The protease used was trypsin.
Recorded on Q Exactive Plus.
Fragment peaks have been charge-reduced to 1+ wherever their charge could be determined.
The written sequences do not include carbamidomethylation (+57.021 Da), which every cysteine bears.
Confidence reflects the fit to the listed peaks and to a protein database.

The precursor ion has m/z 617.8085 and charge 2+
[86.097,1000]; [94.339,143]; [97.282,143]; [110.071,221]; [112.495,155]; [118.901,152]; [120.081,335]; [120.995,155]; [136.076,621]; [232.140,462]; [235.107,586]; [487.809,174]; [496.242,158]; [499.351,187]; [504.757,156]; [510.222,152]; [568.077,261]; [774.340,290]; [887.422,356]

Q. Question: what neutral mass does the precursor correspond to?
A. Using (m/z − 1.00728) × 2, the mass is 1233.602 Da.

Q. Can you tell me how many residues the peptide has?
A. It has 10 residues.

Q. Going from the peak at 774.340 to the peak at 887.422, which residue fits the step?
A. The match is leucine or isoleucine (L/I): gap 113.082, residue mass 113.084.

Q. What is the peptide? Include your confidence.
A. YALLYTYN[+0.9840]GR - very strong, 99%

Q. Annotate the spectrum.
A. imm L/I 86.10, imm Y 136.08, y2 232.14, b2 235.11, y6 774.34, y7 887.42

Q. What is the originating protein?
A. DUF4038 domain-containing protein (Fjoh_4089, A5FCH7), residues 399 to 408.

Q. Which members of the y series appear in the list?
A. y2, y6 and y7.

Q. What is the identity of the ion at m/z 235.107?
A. The peak at m/z 235.107 is b2: the first 2 residues (YA), charge 1+.

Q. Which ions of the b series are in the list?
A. b2.